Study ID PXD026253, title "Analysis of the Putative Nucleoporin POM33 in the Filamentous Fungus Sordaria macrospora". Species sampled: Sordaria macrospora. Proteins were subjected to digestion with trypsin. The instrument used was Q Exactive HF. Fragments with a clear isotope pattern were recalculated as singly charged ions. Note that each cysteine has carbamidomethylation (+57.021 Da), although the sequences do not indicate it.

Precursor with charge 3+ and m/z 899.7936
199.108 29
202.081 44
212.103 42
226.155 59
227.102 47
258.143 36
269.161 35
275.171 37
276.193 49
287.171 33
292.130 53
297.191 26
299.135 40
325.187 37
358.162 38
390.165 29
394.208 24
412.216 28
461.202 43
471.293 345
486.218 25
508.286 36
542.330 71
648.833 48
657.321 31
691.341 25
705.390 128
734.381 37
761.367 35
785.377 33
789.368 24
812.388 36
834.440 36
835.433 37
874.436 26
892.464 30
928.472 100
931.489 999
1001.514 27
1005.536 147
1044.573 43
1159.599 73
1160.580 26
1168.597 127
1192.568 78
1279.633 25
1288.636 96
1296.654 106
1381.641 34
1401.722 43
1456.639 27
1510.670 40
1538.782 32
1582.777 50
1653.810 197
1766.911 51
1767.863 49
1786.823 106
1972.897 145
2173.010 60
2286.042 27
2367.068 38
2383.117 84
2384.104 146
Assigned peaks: 275.171 = y2, 471.293 = y4, 542.330 = y5, 705.390 = y6, 834.440 = y7, 931.489 = y8, 1044.573 = y9, 1159.599 = y10, 1288.636 = y11, 1401.722 = y12, 297.191 = b3, 508.286 = b5, 734.381 = b7, 835.433 = b8, 892.464 = b9, 1005.536 = b10, 1168.597 = b11, 1296.654 = b12, 648.833 = b12^2+, 1538.782 = b14, 1653.810 = b15, 1766.911 = b16, 258.143 = y2-NH3, 874.436 = b9-H2O, 1279.633 = b12-NH3, 199.108 = int(PE-CO), 212.103 = int(PN), 226.155 = int(PK), 227.102 = int(PE), 292.130 = int(YQ), 325.187 = int(PVQ), 358.162 = int(LED), 390.165 = int(PEY), 461.202 = int(PEYA), 486.218 = int(QLED), 657.321 = int(PEYAPV)
Peptide candidates:
1. APKPNPETGLYQLEDIPEYAPVQK, 99%
Formula: C123H189N29O39 | Theoretical neutral mass: 2696.3697 Da | Share of listed intensity explained: 69% | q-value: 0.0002 | Source protein: Phosphatidylserine decarboxylase proenzyme 2 (PSD2, A0A8S9A5E1) | Position in protein: 319-342 | Protein's organism: Sordaria macrospora | Measured neutral mass: 2696.359 Da | Stretches of unproven order: A1-K3, P4-N5, P6-E7, P21-V22, Q23-K24